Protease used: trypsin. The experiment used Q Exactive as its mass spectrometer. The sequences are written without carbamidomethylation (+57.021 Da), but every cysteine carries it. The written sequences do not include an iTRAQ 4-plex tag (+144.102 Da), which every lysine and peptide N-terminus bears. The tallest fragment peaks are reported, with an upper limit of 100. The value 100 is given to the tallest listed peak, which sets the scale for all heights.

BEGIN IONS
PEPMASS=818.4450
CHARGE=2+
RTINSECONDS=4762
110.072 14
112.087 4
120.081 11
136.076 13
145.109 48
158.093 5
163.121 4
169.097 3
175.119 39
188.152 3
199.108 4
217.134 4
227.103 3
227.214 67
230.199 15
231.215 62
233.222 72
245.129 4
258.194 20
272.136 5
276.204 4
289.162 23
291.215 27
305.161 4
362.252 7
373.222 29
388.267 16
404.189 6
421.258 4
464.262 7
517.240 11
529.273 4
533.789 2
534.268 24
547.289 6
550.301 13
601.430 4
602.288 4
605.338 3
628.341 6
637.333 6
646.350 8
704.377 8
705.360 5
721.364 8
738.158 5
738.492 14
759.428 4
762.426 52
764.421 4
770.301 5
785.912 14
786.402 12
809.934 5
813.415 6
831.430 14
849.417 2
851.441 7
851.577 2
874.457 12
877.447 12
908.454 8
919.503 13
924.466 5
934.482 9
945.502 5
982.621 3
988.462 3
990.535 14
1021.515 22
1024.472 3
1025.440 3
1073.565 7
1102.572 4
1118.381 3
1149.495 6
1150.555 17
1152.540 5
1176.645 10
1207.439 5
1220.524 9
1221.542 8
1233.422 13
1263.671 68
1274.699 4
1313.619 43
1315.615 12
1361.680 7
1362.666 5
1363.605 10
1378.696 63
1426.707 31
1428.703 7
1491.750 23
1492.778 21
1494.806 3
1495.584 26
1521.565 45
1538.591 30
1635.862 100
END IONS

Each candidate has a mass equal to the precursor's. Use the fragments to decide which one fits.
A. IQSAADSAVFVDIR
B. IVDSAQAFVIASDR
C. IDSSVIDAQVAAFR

Final answer: C, IDSSVIDAQVAAFR. For the b and y ions, the match counts are 4 for A, 3 for B and 16 for C.

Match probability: 99%
Annotated peaks:
- 175.119: y1
- 464.262: y4
- 762.426: y7
- 877.447: y8
- 990.535: y9
- 1176.645: y11
- 1263.671: y12
- 1378.696: y13
- 258.194: b1
- 373.222: b2
- 547.289: b4
- 646.350: b5
- 759.428: b6
- 874.457: b7
- 945.502: b8
- 1073.565: b9
- 158.093: y1-NH3
- 305.161: y2-NH3
- 1361.680: y13-NH3
- 529.273: b4-H2O
- 628.341: b5-H2O
- 230.199: a1
- 809.934: parent-NH3^2+
- 112.087: immonium R-NH3
- 120.081: immonium F
- 145.109: cleaved tag
Probably co-isolated: IYESM(ox)FGIPFDR [z=2] - b2 421.258, y4 534.268, b3 550.301, b4 637.333, y6 704.377, y7 851.441, b7 988.462